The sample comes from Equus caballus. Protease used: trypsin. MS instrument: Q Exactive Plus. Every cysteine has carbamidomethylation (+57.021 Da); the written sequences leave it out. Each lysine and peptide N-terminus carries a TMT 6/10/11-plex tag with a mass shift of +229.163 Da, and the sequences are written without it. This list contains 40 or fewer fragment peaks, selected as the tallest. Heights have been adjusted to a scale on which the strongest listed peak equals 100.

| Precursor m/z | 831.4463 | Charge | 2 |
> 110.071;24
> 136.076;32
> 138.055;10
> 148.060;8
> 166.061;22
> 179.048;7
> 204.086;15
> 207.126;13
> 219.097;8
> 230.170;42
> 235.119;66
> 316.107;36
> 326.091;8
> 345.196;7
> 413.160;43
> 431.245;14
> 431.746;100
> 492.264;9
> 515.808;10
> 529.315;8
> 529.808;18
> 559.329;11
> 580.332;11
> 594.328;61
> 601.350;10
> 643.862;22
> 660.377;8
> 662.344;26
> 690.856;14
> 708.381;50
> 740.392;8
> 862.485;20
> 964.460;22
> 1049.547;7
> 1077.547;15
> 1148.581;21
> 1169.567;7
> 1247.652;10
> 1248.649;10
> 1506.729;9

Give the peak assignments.
862.485 b3 +KCD | 529.808 b5(2+) +PV | 594.328 b6(2+) +E | 643.862 b7(2+) +V | 708.381 b8(2+) +E | 230.170 tag ion

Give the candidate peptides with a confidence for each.
1. KCDPVEVELD, 98%